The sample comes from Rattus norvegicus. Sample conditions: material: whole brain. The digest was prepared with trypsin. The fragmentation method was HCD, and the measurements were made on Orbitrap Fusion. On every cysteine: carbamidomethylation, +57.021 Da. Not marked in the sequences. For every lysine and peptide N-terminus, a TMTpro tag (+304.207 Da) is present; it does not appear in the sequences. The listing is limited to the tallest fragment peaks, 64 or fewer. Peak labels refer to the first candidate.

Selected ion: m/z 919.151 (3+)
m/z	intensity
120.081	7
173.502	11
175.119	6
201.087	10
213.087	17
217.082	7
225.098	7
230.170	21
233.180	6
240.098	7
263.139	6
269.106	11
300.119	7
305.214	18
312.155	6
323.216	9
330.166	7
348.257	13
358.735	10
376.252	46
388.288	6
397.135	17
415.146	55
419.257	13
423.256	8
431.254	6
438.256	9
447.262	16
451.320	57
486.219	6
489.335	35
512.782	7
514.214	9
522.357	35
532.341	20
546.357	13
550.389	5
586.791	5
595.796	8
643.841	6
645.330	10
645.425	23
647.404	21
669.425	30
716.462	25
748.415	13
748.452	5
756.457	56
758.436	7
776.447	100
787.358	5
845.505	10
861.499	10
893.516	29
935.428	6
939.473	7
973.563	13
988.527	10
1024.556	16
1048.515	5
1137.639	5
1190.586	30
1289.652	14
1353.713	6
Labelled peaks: imm(F) at 120.081; int(PD) at 213.087; int(SE) at 217.082; int(HS) at 225.098; int(MH) at 269.106; int(PDS) at 300.119; intact tag at 305.214; int(LSE-H2O) at 312.155; int(LSE) at 330.166; a1 at 348.257; b1 at 376.252; int(PDSD) at 415.146; y5-H2O^2 at 438.256; y5^2 at 447.262; y1 at 451.320; b2 at 489.335; y6^2 at 512.782; int(PDSDV) at 514.214; y2 at 522.357; b3 at 546.357; b4 at 647.404; y3 at 669.425; a5 at 748.452; y4 at 756.457; b5-H2O at 758.436; b5 at 776.447; y5 at 893.516; b7 at 988.527; y6 at 1024.556; y7 at 1137.639; b9 at 1190.586; b10 at 1289.652; y9 at 1353.713
ID: AIGTEPDSDVLSEIMHSFAK (very strong)
PTMs: only the fixed ones | Calculated mass: 2754.4395 Da | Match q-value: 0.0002 | Organism: Rattus norvegicus | Observed mass: 2754.431 Da | Residues whose order the peaks leave open: P6-D7, S8-D9, S12-E13